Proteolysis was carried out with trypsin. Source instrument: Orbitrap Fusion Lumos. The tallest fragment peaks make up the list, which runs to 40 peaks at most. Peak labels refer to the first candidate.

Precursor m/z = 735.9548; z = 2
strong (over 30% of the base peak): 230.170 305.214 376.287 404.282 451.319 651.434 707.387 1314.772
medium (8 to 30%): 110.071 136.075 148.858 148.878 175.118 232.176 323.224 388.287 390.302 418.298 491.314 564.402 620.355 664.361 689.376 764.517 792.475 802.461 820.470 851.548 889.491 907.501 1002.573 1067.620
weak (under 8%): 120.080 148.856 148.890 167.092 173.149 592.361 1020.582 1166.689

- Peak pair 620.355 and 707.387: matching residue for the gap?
  The gap amounts to 87.032; the matching residue is serine (S) at residue mass 87.032.

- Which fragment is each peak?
    451.319 y_1
  305.214 whole tag
  404.282 b_1
  376.287 a_1
  707.387 b_4
  651.434 y_3
  907.501 b_6
  820.470 b_5
  620.355 b_3
  564.402 y_2
  491.314 b_2
  889.491 b_6-H2O
  1067.620 y_7
  851.548 y_5
  1002.573 b_7-H2O
  802.461 b_5-H2O
  792.475 a_5
  764.517 y_4
  689.376 b_4-H2O
  592.361 a_3
  1020.582 b_7

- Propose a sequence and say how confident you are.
  [TMTpro]-VSESLSLK[TMTpro]
Probability: 99%

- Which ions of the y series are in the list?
  y1, y2, y3, y4, y5 and y7.

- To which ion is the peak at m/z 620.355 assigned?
  mz=620.355; ion=b_3; description=the first 3 residues (VSE), charge 1+

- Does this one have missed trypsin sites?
  None.

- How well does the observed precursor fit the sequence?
  A theoretical m/z of 735.9548 puts the error at 0.0 ppm.